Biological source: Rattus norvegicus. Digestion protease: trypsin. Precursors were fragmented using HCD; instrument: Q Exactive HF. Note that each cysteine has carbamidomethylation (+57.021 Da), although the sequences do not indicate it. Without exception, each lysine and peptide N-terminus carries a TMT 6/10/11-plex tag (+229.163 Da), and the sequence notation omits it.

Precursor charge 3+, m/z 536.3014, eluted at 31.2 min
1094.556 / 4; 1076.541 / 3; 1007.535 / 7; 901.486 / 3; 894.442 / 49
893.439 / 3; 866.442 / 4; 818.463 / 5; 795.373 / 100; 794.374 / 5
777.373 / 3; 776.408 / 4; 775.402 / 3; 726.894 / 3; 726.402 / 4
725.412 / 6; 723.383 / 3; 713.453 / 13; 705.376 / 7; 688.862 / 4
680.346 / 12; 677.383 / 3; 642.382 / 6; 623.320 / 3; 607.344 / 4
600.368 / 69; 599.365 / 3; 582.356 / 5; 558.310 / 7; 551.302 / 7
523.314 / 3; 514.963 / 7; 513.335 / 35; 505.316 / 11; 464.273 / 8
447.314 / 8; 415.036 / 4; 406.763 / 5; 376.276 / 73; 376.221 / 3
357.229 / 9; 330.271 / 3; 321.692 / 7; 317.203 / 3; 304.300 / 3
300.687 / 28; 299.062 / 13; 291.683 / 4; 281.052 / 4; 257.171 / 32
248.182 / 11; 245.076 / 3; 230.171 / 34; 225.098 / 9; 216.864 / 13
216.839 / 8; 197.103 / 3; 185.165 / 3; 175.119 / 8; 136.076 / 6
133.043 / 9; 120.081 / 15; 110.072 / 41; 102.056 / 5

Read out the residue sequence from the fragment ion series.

The precursor is at m/z 536.3014, its charge is 3+, and its neutral mass is 1605.882 Da.

Stepping through the y ions from the C-terminus, beginning from water plus a proton (19.018):
y1 376.276: +357.258 = K(+229.16)
y2 513.335: +137.059 = H
y3 600.368: +87.033 = S
y4 713.453: +113.085 = L/I
Between the last y ion and the whole peptide (MH+): 893.44 = a gap, left open

b series, read from the N-terminus, beginning at a proton (1.007):
b1 317.203: +316.196 = S with the terminal +229.16
b2 464.273: +147.070 = F
b3 551.302: +87.029 = S
b4 680.346: +129.044 = E
b5 795.373: +115.027 = D
b6 894.442: +99.069 = V
b8 1094.556: +200.114 = a gap that fits L/I + S, or T + V (order open)
From the last b ion up to MH+ less water: 494.32 = a gap that fits H + K(+229.16) (order open)

We match the spectrum to SFSEDVISHK, calculated mass 1605.877 Da. The ladders do not distinguish L from I.

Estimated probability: 99%
Annotated peaks: {"376.276": "y1", "513.335": "y2", "257.171": "y2^2", "600.368": "y3", "300.687": "y3^2", "713.453": "y4", "357.229": "y4^2", "406.763": "y5^2", "317.203": "b1", "464.273": "b2", "551.302": "b3", "680.346": "b4", "795.373": "b5", "894.442": "b6", "1094.556": "b8", "582.356": "y3-H2O", "291.683": "y3-H2O^2", "1076.541": "b8-H2O", "523.314": "a3", "866.442": "a6", "197.103": "internal SH-CO", "225.098": "internal SH", "245.076": "internal ED", "102.056": "immonium E", "110.072": "immonium H", "120.081": "immonium F", "230.171": "tag ion"}